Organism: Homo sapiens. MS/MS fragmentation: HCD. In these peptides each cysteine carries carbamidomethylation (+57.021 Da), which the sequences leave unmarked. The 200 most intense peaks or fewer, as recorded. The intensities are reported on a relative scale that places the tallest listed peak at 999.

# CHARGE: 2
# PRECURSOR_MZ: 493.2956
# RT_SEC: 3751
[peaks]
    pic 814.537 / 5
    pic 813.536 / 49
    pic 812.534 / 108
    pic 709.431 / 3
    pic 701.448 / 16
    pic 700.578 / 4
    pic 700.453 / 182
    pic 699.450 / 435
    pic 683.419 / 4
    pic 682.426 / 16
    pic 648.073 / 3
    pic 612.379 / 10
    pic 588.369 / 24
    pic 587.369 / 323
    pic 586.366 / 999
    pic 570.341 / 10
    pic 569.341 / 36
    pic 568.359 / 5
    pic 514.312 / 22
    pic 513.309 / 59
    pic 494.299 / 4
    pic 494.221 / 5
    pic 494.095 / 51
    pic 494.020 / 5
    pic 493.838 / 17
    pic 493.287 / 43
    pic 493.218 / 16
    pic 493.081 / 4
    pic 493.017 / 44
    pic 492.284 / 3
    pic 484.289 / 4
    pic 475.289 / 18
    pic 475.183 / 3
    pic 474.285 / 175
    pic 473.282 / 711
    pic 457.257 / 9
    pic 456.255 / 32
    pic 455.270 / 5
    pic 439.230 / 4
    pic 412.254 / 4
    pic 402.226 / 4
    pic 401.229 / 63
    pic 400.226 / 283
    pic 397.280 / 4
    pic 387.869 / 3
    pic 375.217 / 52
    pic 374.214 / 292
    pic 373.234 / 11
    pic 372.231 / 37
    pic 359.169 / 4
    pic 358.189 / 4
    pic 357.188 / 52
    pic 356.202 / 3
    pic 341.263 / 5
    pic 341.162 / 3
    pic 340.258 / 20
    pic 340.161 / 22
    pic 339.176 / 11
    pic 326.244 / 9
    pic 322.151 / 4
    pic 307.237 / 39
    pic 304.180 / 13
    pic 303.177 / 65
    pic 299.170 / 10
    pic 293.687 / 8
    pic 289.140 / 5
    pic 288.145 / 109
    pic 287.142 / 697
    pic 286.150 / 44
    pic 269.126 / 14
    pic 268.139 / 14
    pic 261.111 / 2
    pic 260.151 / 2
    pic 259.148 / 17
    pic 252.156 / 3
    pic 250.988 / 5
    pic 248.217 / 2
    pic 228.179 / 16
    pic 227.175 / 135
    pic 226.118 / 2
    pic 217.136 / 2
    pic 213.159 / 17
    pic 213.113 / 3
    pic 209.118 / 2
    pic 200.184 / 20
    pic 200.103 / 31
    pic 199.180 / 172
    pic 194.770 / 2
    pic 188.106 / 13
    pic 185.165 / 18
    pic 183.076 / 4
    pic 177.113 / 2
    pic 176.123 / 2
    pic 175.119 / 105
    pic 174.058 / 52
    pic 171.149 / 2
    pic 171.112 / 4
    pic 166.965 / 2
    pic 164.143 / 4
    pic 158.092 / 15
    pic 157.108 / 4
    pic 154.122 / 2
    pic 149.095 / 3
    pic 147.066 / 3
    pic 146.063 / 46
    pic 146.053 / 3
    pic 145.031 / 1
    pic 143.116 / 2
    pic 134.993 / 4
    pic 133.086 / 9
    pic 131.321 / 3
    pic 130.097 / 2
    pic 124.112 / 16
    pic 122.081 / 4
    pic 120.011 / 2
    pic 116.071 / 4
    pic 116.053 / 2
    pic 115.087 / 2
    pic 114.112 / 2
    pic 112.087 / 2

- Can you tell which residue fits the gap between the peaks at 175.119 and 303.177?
  For a gap of 128.058, the match is glutamine (Q), with residue mass 128.059.

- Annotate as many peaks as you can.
  175.119: y1
303.177: y2
374.214: y3
473.282: y4
586.366: y5
293.687: y5²⁺
699.450: y6
812.534: y7
174.058: b1
287.142: b2
400.226: b3
513.309: b4
612.379: b5
683.419: b6
157.108: y1-H2O
158.092: y1-NH3
286.150: y2-NH3
356.202: y3-H2O
357.188: y3-NH3
455.270: y4-H2O
456.255: y4-NH3
569.341: y5-NH3
682.426: y6-NH3
146.063: a1
259.148: a2
372.231: a3
484.289: p-H2O²⁺
143.116: int. VA-CO
171.112: int. VA
185.165: int. LV-CO
199.180: int. LL-CO
200.103: int. AQ
213.159: int. LV
227.175: int. LL
299.170: int. VAQ
326.244: int. LLV
340.258: int. LLL
397.280: int. LLVA
412.254: int. LVAQ
112.087: imm. R-NH3
147.066: a1 isotope
176.123: y1 isotope
200.184: int. LL-CO isotope
228.179: int. LL isotope
260.151: a2 isotope
288.145: b2 isotope
304.180: y2 isotope
341.263: int. LLL isotope
358.189: y3-NH3 isotope
373.234: a3 isotope
375.217: y3 isotope
401.229: b3 isotope
457.257: y4-NH3 isotope
474.285: y4 isotope
475.289: y4 2nd isotope
514.312: b4 isotope
570.341: y5-NH3 isotope
587.369: y5 isotope
588.369: y5 2nd isotope
700.453: y6 isotope
813.536: y7 isotope
814.537: y7 2nd isotope

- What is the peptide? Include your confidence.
  [Acetyl]-MLLLVAQR, confident

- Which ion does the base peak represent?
  The peak at m/z 586.366 is assigned to y5, which represents the last 5 residues (LVAQR), charge 1+.

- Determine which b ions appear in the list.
  b1, b2, b3, b4, b5 and b6.

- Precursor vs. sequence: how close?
  Theory gives m/z 493.2968; the error is then -2.4 ppm.